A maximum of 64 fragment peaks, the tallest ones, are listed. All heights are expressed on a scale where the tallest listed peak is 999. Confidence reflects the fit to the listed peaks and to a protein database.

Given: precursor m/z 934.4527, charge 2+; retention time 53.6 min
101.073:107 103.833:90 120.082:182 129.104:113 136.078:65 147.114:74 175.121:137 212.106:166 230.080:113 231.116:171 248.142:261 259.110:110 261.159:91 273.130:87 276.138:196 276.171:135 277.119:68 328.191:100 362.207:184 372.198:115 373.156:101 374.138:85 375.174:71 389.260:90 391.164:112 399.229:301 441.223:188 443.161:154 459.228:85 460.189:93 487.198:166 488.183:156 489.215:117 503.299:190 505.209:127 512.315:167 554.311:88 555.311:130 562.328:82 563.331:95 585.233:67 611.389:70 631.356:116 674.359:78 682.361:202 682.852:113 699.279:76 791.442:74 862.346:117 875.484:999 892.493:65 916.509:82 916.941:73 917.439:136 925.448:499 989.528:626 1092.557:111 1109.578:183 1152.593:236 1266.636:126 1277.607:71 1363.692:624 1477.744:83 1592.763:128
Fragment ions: 175.12 [y1], 276.17 [y2], 389.26 [y3], 503.30 [y4], 631.36 [y5], 875.48 [y7], 989.53 [y8], 1152.59 [y9], 1266.64 [y10], 1363.69 [y11], 1477.74 [y12], 1592.76 [y13], 276.14 [b2], 391.16 [b3], 505.21 [b4], 259.11 [b2-NH3], 373.16 [b3-H2O], 374.14 [b3-NH3], 487.20 [b4-H2O], 488.18 [b4-NH3], 585.23 [b5-NH3], 699.28 [b6-NH3], 862.35 [b7-NH3], 101.07 [a1], 248.14 [a2], 925.45 [precursor-H2O²⁺], 212.11 [internal NP], 230.08 [internal DN], 375.17 [internal PNY], 489.22 [internal NPNY], 120.08 [imm. F], 136.08 [imm. Y]
Call: QFDNPNYNPFQNLTR
Est. probability: 0.99
Other possibilities: none
Molecular formula: C83H118N24O26; Theoretical neutral mass: 1866.8649 Da; Mass error: +13.9 ppm; Share of listed intensity explained: 63%; Cleavages seen: 12 of 14; Precursor neutral mass: 1866.891 Da; Residues the ladder does not order: Q1-F2, P9-F10

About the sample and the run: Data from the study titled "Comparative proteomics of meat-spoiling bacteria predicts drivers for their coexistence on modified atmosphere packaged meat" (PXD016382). Conditions of this sample: material: bacterial cells; medium: meat simulation medium; time: exponential growth phase. The digesting enzyme was trypsin. MS2 spectra: HCD, acquired on Q Exactive HF-X.